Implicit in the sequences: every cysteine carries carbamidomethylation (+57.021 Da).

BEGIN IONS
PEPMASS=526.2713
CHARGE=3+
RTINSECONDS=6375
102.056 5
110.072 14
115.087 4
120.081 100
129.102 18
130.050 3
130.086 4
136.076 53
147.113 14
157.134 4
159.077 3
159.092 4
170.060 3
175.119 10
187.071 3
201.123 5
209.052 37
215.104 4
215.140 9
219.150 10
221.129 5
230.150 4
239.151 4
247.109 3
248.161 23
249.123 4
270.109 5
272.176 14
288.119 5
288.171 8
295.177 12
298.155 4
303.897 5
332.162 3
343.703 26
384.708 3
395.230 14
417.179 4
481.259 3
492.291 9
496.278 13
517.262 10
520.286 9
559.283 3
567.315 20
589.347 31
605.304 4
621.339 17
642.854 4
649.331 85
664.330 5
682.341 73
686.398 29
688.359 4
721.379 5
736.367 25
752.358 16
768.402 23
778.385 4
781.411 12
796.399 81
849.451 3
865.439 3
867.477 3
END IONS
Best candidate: VRYTEFVDATFTK (high, 99%)
Mods: none
Elemental formula: C73H109N17O22
Calculated monoisotopic mass: 1575.7933 Da
Mass error: -0.8 ppm
Share of listed intensity explained: 66%
Source protein: Ferroxidase HEPHL1 (HEPHL1, Q6MZM0)
Location: 431-443
Organism: Homo sapiens
Neutral mass: 1575.792 Da
Stretches of unproven order: V1-T4
Annotation:
  147.113 y1+
  248.161 y2+
  395.230 y3+
  496.278 y4+
  567.315 y5+
  682.341 y6+
  781.411 y7+
  520.286 b4+
  649.331 b5+
  796.399 b6+
  129.102 y1-H2O+
  130.086 y1-NH3+
  230.150 y2-H2O+
  664.330 y6-H2O+
  239.151 b2-NH3+
  120.081 b2-NH3++
  778.385 b6-H2O+
  492.291 a4+
  621.339 a5+
  768.402 a6+
  159.077 internal DA-CO
  187.071 internal DA
  215.104 internal VD
  221.129 internal TF-CO
  249.123 internal TF
  270.109 internal DAT-H2O
  288.119 internal DAT
  102.056 E immonium
  136.076 Y immonium

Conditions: Organism(s): Homo sapiens. Conditions of this sample: material: stimulated saliva; extract: LysC and trypsin digest; method: nano-LC C18 reversed phase, Q Exactive HF, top12 DDA HCD. Digestion was done with trypsin. Fragmentation = HCD.